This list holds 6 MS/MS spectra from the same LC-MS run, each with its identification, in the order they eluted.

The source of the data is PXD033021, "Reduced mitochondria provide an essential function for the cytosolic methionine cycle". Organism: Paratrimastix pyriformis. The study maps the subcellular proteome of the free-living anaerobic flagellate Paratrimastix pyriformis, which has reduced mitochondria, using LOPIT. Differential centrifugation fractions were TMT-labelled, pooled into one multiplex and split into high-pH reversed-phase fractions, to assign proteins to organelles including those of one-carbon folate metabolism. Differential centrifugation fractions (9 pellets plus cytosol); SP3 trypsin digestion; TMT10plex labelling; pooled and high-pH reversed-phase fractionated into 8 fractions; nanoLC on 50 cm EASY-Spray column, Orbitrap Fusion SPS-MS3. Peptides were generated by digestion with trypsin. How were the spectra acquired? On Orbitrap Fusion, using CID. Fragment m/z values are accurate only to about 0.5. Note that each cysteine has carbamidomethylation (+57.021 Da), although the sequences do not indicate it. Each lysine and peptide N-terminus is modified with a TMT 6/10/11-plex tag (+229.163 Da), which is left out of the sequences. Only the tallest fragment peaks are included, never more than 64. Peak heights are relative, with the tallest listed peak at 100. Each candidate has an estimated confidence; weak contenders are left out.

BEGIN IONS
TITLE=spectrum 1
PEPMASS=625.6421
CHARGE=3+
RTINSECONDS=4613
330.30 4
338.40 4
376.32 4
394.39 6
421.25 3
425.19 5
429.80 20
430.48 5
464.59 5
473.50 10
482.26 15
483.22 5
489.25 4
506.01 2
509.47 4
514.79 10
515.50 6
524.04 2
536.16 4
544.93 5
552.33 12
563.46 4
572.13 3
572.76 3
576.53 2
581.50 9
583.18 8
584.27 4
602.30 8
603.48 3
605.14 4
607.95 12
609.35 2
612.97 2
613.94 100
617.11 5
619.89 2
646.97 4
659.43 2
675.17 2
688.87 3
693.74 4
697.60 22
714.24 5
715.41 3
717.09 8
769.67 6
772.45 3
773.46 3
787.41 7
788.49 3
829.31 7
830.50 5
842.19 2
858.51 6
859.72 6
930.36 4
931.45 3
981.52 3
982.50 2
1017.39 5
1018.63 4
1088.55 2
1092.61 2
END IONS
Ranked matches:
1. SATLGQASTDMTGSYR, 99%
Share of listed intensity explained: 41%; Organism: Paratrimastix pyriformis; Observed mass: 1873.904 Da
Explained peaks: y3 at 425.19, b7^2 at 429.80, b8^2 at 473.50, y4 at 482.26, y4 iso1 at 483.22, b3 at 489.25, b9-H2O^2 at 514.79, b10^2 at 581.50, y5 at 583.18, b4 at 602.30, b4 iso1 at 603.48, b5 at 659.43, y13^2 at 693.74, b12^2 at 697.60, y6 at 714.24, y6 iso1 at 715.41, b13-H2O^2 at 717.09, b6 at 787.41, b6 iso1 at 788.49, y7 at 829.31, b7 at 858.51, y8 at 930.36, y8 iso1 at 931.45, y9 at 1017.39

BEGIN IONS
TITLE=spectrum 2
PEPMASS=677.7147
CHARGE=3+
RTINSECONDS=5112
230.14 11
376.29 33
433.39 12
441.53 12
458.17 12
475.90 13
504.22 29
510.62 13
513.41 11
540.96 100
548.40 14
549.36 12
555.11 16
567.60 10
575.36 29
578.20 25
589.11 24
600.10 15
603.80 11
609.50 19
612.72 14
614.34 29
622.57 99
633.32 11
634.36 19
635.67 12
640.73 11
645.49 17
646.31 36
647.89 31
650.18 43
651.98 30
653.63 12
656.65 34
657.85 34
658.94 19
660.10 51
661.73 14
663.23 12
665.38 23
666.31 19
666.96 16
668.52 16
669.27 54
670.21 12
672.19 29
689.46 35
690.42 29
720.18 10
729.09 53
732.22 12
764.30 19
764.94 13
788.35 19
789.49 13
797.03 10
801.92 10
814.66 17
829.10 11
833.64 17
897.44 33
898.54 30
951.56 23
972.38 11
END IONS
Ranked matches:
1. ALLQ[Deamidated]ASHEYVNAQK, 90%
Share of listed intensity explained: 30%; Observed mass: 2030.122 Da
Explained peaks: y1 at 376.29, y2 at 504.22, y7^2 or b8^2 at 540.96, y3 at 575.36, y8^2 at 609.50, b9^2 at 622.57, y4 at 689.46, b11^2 at 729.09, y5 at 788.35, y6 or b7 at 951.56

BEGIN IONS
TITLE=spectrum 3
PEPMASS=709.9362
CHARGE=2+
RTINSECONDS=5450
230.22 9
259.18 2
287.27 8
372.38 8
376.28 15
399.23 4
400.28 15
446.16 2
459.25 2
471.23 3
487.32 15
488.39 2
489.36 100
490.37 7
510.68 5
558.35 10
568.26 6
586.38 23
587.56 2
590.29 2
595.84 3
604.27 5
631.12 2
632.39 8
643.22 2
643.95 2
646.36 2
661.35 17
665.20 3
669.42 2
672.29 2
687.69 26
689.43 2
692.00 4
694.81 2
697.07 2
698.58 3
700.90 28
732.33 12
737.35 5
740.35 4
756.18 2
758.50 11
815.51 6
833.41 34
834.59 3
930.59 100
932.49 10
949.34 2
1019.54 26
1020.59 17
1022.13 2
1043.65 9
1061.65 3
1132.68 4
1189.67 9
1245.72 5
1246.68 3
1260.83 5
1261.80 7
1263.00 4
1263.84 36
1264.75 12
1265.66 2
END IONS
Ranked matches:
1. GISVTAGDLK, 99%
Share of listed intensity explained: 72%; Organism: Paratrimastix pyriformis; Observed mass: 1417.858 Da
Explained peaks: a1 at 259.18, b1 at 287.27, a2 at 372.38, y1 at 376.28, b2 at 400.28, a3 at 459.25, b3 at 487.32, b3 iso1 at 488.39, y2 at 489.36, y2 iso1 at 490.37, a4 at 558.35, b4-H2O at 568.26, b4 at 586.38, b4 iso1 at 587.56, y3 at 604.27, y4 at 661.35, b5-H2O at 669.42, prec-H2O^2 at 700.90, y5 at 732.33, b6-H2O at 740.35, b6 at 758.50, y6 at 833.41, y6 iso1 at 834.59, b8 at 930.59, y7 at 932.49, y8 at 1019.54, y8 iso1 at 1020.59, b9 at 1043.65, y9 at 1132.68

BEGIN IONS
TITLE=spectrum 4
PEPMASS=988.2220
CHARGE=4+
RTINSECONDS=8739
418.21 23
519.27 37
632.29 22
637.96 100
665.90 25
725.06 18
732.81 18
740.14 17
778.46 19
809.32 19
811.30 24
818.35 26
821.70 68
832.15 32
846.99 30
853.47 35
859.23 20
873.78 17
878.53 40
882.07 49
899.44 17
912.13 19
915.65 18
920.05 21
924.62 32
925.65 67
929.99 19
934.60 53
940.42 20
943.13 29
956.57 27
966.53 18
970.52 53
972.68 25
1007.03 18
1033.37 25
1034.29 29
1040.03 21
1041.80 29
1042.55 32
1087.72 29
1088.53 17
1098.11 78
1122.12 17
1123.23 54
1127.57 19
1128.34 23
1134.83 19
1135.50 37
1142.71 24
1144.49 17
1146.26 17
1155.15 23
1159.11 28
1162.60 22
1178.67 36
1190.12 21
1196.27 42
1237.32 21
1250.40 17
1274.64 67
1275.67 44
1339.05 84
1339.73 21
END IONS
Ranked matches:
1. YNSGTFGGNFPSLALESESVDAM[Oxidation]PAEVSSQLTAN[Deamidated]GR, 85%
Share of listed intensity explained: 36%; Organism: Paratrimastix pyriformis; Observed mass: 3948.859 Da
Explained peaks: y4 at 418.21, y5 at 519.27, y6 at 632.29, y13^2 at 665.90, y17^2 at 882.07, b6 at 899.44, y18^2 at 925.65, y9 at 934.60, b7 at 956.57, y10 or y20^2 at 1033.37, y21^2 at 1098.11, b9 at 1127.57, y11-H2O or b20^2 at 1144.49, y11 at 1162.60, y23^2 at 1190.12, b22^2 at 1237.32, b10 at 1274.64, b10 iso1 at 1275.67, y26^2 at 1339.05

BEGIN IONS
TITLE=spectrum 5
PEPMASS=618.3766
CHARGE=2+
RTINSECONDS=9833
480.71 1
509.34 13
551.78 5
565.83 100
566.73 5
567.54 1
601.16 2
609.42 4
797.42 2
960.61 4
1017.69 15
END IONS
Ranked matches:
1. ILVELYGIS, 90%
Share of listed intensity explained: 16%; Organism: Paratrimastix pyriformis; Observed mass: 1234.739 Da
Explained peaks: prec-H2O^2 at 609.42, b5 at 797.42, b6 at 960.61, b7 at 1017.69

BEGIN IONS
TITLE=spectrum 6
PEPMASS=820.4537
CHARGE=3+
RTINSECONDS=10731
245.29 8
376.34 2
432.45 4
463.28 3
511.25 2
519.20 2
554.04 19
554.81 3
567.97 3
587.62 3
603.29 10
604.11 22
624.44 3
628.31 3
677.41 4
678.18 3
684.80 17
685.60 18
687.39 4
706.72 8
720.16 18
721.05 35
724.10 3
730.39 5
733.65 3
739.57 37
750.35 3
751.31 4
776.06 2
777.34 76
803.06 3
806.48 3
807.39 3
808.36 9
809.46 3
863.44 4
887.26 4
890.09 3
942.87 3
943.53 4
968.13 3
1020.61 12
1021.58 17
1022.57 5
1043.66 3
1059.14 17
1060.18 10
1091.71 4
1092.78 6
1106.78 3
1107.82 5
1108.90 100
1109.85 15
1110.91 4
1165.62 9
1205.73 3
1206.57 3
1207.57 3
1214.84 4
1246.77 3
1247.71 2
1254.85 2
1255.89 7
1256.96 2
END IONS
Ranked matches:
1. ELDYLGDAVYAPVHPFVVIL, 90%
Share of listed intensity explained: 19%; Organism: Paratrimastix pyriformis; Observed mass: 2458.339 Da
Explained peaks: y2 at 245.29, b8^2 at 554.04, b9^2 at 603.29, y12^2 at 677.41, b10^2 at 684.80, y6 at 687.39, b11^2 at 720.16, b4 at 750.35, y7-H2O at 806.48, b5 at 863.44, y9 at 1020.61, y10 at 1091.71, b9 at 1205.73, b9 iso1 at 1206.57, y11 at 1254.85